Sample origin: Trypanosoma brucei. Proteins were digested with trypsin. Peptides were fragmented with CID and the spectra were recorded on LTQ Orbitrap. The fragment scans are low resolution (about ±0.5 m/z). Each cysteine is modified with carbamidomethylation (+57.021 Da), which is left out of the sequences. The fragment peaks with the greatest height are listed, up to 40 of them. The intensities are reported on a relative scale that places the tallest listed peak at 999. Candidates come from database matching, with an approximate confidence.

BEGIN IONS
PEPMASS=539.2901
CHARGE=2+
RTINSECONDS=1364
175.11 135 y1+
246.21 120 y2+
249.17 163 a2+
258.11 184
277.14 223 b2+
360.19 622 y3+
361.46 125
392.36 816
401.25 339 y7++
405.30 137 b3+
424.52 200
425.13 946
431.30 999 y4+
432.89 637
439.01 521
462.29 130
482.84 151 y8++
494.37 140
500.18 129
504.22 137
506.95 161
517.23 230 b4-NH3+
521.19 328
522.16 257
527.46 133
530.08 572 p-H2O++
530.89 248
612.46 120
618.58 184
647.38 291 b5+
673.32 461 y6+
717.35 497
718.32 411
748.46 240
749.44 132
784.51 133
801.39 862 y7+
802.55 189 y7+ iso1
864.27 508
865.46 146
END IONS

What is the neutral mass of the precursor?
In daltons, 1076.566, from (m/z − 1.00728) × 2.

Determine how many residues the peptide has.
Peptide length = 9 residues.

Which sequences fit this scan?
LYQEIANAR
P(correct): 0.99

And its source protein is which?
Mitogen-activated protein kinase (Tb10.70.2070, Q38B88), residues 337 to 345.

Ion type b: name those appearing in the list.
b2, b3 and b5.